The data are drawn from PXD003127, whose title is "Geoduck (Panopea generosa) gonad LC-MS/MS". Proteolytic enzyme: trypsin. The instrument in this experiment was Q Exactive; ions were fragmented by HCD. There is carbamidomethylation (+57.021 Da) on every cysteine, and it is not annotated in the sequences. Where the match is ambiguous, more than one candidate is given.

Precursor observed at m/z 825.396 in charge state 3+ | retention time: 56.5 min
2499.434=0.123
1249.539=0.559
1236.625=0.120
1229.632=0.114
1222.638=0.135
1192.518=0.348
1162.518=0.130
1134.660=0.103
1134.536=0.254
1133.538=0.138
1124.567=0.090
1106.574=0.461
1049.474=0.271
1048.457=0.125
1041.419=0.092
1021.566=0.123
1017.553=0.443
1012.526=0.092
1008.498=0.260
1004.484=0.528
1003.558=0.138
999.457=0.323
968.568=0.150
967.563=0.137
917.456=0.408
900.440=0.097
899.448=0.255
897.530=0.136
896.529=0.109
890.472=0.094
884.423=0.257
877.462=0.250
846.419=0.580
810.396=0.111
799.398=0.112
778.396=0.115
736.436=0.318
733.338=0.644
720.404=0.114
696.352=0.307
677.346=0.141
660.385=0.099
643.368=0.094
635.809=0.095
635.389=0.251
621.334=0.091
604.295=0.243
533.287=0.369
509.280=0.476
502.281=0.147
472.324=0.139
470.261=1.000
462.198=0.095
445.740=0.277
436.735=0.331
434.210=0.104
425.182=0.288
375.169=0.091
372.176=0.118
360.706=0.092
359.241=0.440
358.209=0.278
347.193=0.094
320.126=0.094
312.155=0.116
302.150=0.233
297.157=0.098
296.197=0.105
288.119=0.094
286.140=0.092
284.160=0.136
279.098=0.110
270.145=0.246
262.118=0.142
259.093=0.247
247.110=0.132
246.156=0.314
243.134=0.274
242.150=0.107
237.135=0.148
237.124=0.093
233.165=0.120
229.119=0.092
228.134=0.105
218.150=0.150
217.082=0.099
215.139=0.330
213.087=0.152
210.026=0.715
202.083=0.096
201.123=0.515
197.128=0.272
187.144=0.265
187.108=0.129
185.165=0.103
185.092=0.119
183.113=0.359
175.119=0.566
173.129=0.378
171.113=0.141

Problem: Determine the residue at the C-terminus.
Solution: Lysine (K).

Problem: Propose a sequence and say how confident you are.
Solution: EKEELQAALEEAESALEQEEAK
Match probability: 99%

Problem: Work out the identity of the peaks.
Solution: 185.092 b3-H2O++, 201.123 y2-NH3, 218.150 y2, 347.193 y3, 604.295 y5, 635.809 b11++, 733.338 y6, 810.396 b7-H2O, 846.419 y7, 899.448 b8, 900.440 y8-NH3, 917.456 y8, 1004.484 y9, 1012.526 b9, 1133.538 y10

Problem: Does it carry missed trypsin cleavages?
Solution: 1 (after K2).